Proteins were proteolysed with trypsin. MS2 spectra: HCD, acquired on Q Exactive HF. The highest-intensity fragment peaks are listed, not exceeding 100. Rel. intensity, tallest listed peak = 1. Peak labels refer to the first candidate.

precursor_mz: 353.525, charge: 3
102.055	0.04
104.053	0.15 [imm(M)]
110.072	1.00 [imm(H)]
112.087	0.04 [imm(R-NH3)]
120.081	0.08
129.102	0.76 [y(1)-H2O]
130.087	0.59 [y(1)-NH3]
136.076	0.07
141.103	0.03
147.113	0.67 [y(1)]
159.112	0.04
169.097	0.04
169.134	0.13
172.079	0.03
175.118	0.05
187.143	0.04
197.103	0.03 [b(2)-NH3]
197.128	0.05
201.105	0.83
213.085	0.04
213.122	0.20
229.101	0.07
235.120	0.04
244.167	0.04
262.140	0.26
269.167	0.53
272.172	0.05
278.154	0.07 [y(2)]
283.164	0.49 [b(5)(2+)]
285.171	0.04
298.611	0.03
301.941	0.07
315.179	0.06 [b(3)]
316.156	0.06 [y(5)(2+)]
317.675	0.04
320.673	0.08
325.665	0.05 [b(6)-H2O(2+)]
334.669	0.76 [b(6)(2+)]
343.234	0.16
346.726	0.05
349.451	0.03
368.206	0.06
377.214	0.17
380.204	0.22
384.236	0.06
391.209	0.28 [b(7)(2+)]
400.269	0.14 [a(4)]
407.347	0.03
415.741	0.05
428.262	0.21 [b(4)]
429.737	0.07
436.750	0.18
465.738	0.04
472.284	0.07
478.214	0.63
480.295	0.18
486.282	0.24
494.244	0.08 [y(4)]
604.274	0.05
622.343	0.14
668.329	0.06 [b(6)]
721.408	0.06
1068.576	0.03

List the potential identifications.
- GRTLHCLMK (confidence 99%)

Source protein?
Golgi apparatus protein 1 (Glg1, Q61543), residues 455 to 463.